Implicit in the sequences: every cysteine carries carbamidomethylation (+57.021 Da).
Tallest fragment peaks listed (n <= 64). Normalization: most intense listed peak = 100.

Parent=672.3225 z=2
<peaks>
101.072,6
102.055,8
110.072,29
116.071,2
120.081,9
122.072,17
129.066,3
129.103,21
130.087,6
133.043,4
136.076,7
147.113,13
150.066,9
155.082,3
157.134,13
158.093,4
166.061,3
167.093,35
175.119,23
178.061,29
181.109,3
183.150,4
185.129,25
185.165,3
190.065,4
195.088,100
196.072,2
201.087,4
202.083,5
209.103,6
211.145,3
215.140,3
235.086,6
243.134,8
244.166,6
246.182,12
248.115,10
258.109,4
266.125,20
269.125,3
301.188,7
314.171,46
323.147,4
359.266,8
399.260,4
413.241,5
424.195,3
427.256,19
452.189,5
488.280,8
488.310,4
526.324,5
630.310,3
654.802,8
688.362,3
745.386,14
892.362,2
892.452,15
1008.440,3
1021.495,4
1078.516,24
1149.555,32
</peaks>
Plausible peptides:
1. GHAGEFGAEALER 99%
Molecular formula: C57H86N18O20
Calculated mass: 1342.6266 Da
Mass error: +2.9 ppm
Share of listed intensity explained: 67%
Cleavage: one end was not made by the enzyme
Stretches of unproven order: G1-H2, A8-E9, A10-E12
Annotation: {"int AG-CO": 101.07, "immonium E": 102.06, "immonium H": 110.07, "immonium F": 120.08, "int AG": 129.07, "int AL-CO": 157.13, "y1-NH3": 158.09, "a2": 167.09, "y1": 175.12, "int HA-CO": 181.11, "int AL": 185.13, "b2": 195.09, "int AE": 201.09, "int HA": 209.10, "int LE-CO": 215.14, "int LE": 243.13, "b3-H2O": 248.12, "int AGE": 258.11, "b3": 266.13, "int EAL": 314.17, "b4": 323.15, "a5": 424.20, "b5": 452.19, "y4": 488.28, "y6": 688.36, "y7": 745.39, "y8": 892.45, "y9": 1021.50, "y10": 1078.52, "y11": 1149.56}

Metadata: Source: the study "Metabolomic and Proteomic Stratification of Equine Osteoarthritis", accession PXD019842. In terms of species, the sample is from Equus caballus. Synovial fluid treated with hyaluronidase and filtered; native or ProteoMiner-depleted; trypsin (plus Lys-C for depleted) digestion; nanoLC Q Exactive, 60, 90 or 120 min gradients. Sample conditions: material: synovial fluid; extract: native (no depletion). Protein digestion was performed with trypsin. Mass spectrometer: Q Exactive.